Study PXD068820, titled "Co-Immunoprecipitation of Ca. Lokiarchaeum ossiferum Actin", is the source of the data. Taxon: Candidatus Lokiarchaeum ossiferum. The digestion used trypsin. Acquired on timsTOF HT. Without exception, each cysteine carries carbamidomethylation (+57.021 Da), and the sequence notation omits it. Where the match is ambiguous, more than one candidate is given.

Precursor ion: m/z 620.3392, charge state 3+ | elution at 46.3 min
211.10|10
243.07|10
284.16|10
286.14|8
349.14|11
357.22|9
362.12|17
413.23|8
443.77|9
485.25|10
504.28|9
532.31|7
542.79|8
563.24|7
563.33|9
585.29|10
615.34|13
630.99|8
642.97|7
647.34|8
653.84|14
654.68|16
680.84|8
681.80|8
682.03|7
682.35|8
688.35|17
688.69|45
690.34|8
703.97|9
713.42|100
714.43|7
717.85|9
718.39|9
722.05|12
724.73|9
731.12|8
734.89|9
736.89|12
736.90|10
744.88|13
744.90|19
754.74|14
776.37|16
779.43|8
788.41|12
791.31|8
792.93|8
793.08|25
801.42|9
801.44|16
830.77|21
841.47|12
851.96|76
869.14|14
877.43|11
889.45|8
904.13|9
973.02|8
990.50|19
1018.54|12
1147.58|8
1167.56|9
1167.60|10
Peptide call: GVTILAHYYQPLEVQK
Confidence: high
Alternative assignments: none
Mods: none; Monoisotopic mass: 1857.9989 Da; Mass error: -1.7 ppm; Explained intensity: 34%; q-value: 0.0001; Species: Candidatus Lokiarchaeum; Measured neutral mass: 1857.996 Da; Stretches of unproven order: G1-V2, A6-H7, P11-V14, Q15-K16
Labelled peaks: 713.42 is y6, 851.96 is y14²⁺, 744.90 is y12²⁺, 688.35 is y11²⁺, 801.44 is y13²⁺, 1018.54 is b9, 841.47 is y7, 1167.60 is y9, 485.25 is internal LAHY, 734.89 is b13-NH3²⁺, 357.22 is y6²⁺, 792.93 is b14²⁺